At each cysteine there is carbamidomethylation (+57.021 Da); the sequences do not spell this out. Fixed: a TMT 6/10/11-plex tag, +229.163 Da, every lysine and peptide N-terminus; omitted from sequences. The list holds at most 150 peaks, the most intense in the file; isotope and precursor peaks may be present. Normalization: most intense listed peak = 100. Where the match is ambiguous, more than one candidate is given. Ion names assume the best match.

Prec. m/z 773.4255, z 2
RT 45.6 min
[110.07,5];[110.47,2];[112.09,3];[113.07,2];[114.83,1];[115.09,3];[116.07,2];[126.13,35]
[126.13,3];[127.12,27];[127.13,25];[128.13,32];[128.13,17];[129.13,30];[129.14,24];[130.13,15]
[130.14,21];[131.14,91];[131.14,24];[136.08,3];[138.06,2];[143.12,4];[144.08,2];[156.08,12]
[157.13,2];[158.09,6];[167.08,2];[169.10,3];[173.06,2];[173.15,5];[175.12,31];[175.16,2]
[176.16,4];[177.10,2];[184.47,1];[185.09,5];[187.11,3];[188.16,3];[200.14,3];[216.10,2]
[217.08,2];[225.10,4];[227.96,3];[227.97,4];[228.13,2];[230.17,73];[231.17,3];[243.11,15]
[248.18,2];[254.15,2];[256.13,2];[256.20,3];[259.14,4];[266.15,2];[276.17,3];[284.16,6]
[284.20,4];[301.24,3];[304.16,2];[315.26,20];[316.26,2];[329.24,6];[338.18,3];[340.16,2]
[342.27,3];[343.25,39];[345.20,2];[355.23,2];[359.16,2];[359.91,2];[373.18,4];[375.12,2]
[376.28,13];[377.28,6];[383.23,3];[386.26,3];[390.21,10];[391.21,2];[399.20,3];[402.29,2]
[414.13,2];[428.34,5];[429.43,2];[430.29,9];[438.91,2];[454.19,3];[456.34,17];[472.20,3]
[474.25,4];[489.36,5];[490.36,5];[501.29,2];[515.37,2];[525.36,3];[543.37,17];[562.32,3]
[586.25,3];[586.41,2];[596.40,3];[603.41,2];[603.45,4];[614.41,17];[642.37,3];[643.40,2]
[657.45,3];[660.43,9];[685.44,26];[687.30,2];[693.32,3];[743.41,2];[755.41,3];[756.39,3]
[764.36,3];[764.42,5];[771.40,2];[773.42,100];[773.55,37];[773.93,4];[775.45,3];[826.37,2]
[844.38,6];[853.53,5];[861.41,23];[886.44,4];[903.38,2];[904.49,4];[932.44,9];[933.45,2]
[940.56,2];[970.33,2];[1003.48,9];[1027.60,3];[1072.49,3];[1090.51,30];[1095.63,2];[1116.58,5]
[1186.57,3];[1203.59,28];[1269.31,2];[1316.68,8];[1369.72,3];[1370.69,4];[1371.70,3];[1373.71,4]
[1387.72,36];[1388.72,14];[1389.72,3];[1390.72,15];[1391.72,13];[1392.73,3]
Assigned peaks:
ion	m/z
precursor^2+	773.42
tag reporter	131.14
whole tag	230.17
b1	343.25
tag reporter	126.13
tag reporter	128.13
y1	175.12
tag reporter	129.13
y11	1090.51
y12	1203.59
tag reporter	127.12
b5	685.44
tag reporter	127.13
tag reporter	131.14
tag reporter	129.14
y8	861.41
tag reporter	130.14
a1	315.26
tag reporter	128.13
b2	456.34
b3	543.37
b4	614.41
tag reporter	130.13
y3	390.21
y10	1003.48
y9	932.44
y8-NH3	844.38
y1-NH3	158.09
a2	428.34
precursor-H2O^2+	764.42
b7	853.53
y3-NH3	373.18
precursor^2+ M+1	773.93
y2-NH3	259.14
a5	657.45
imm R-NH3	112.09
int(AP)	169.10
whole tag M+1	231.17
y11-H2O	1072.49
b9	1027.60
y6	693.32
int(PASSEN)	586.25
b4-H2O	596.40
y12-NH3	1186.57
b3-H2O	525.36
int(PASSE)	472.20
y2	276.17
tag reporter	126.13
int(SE)	217.08
a4	586.41
y3 M+1	391.21
b8	940.56
y9 M+1	933.45
int(NT)	216.10
int(PAS)	256.13
a3	515.37
a1 M+1	316.26
Ranking:
1. LISAAPASSENTR (99%)
Mods: only the fixed ones; Elemental formula: C62[13C]4H113N18[15N]O23; Mass error: +0.2 ppm; Observed mass: 1544.836 Da; Order not shown by the fragments: P6-A7

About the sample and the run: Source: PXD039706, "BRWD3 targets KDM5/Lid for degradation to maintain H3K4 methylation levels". The specimen is from Drosophila melanogaster. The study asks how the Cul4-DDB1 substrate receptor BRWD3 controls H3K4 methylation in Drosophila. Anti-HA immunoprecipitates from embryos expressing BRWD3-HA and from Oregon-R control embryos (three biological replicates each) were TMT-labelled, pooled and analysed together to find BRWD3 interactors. Sample details: material: embryos; time: 18-24 h after egg laying; extract: anti-HA immunoprecipitation; mixed conditions: BRWD3-HA IP and Oregon-R control IP, 3 replicates each. Enzyme: trypsin. MS/MS on Orbitrap Fusion, fragmentation by HCD.